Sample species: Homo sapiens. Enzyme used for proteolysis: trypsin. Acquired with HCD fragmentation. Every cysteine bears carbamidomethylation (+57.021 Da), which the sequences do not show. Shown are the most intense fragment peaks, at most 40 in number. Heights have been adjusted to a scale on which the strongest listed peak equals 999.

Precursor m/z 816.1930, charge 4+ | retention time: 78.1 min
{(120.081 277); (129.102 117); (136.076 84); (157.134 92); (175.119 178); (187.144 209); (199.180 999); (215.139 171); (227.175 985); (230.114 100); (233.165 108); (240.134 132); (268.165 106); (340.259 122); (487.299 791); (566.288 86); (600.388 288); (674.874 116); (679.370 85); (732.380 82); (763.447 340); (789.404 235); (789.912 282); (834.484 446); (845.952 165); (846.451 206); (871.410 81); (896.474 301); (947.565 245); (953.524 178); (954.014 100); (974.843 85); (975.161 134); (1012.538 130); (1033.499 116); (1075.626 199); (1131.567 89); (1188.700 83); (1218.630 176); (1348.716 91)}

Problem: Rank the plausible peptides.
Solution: ILITQEKPSAEFITLNDCLQLAYLPSKR
Probability: 0.99
Alternatives: none

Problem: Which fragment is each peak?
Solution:
ion	m/z
imm. F	120.081
imm. Y	136.076
y1+	175.119
internal IT-CO	187.144
a2+	199.180
internal IT	215.139
b2+	227.175
internal TQ	230.114
b3+	340.259
y4+	487.299
y5+	600.388
y11++	674.874
b12++	679.370
y12++	732.380
y6+	763.447
y13++	789.404
y13++ iso1	789.912
y7+	834.484
y14++	845.952
y14++ iso1	846.451
y15++	896.474
y8+	947.565
y25+++	974.843
y26+++	1012.538
y9+	1075.626
y10+	1188.700
y21++	1218.630

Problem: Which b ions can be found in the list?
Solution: b2, b3 and b12.

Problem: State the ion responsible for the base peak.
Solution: The signal at m/z 199.180 is annotated a2+: the first 2 residues (IL), charge 1+, minus CO.

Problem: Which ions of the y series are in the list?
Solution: y1, y4, y5, y6, y7, y8, y9, y10, y11, y12, y13, y14, y15, y21, y25 and y26.